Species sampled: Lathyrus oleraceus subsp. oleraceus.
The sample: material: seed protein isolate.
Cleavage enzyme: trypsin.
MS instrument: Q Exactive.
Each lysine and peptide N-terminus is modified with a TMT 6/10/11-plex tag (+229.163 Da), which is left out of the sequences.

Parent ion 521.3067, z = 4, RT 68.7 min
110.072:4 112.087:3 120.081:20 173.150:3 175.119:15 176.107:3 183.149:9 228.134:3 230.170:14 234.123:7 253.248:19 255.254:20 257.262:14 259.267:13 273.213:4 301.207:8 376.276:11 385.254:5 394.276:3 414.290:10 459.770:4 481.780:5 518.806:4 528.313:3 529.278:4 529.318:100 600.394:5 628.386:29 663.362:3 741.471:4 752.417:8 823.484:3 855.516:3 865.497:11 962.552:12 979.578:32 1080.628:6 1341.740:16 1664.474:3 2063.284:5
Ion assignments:
- b3, 529.318
- y8, 979.578
- b4, 628.386
- imm F, 120.081
- y11, 1341.740
- y1, 175.119
- cleaved tag, 230.170
- y8-NH3, 962.552
- y7-NH3, 865.497
- b2, 414.290
- b1, 301.207
- y6-NH3, 752.417
- y9, 1080.628
- y3, 385.254
- a4, 600.394
- y8-NH3++, 481.780
- b5, 741.471
- a1, 273.213
- int. LN, 228.134
- imm R-NH3, 112.087
- b6, 855.516
Peptide call: ALDVLNFTPLNNRPIR
Est. probability: 0.99
Formula: C91[13C]4H157N26[15N]O25 | Theoretical neutral mass: 2081.1948 Da | Mass error: +1.4 ppm | Explained intensity: 70% | Taxon: Pisum sativum